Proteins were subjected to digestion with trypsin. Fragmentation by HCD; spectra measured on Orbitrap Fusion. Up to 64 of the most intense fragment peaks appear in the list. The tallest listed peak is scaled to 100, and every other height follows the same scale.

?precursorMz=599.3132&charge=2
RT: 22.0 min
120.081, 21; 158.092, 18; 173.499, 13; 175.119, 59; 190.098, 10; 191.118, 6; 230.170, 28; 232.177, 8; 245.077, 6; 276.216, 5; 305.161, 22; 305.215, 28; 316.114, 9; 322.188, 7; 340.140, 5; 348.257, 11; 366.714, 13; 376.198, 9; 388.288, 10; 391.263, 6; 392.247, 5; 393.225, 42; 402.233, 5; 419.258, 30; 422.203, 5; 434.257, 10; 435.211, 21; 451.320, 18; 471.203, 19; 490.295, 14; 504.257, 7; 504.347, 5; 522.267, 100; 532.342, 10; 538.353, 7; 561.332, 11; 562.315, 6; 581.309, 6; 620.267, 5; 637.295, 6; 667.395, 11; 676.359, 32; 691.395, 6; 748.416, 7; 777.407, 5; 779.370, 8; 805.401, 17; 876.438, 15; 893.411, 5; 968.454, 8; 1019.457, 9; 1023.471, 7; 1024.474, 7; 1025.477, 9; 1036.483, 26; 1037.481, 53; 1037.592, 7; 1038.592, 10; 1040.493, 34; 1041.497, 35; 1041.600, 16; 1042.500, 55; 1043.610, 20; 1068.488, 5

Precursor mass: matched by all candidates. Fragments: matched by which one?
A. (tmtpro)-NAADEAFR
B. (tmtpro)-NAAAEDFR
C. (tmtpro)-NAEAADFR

(A)
Matched b and y ions by option: 12 for A, 8 for B and 6 for C.

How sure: almost certain
Marked peaks: immonium F 120.081, y1-NH3 158.092, y1 175.119, int. DE 245.077, y2-NH3 305.161, whole tag 305.215, int. ADE 316.114, y2 322.188, y3-NH3 376.198, a1 391.263, y3 393.225, b1 419.258, b2 490.295, y4-H2O 504.257, y4 522.267, b3 561.332, y5-NH3 620.267, y5 637.295, b4 676.359, a5 777.407, y7 779.370, b5 805.401, b6 876.438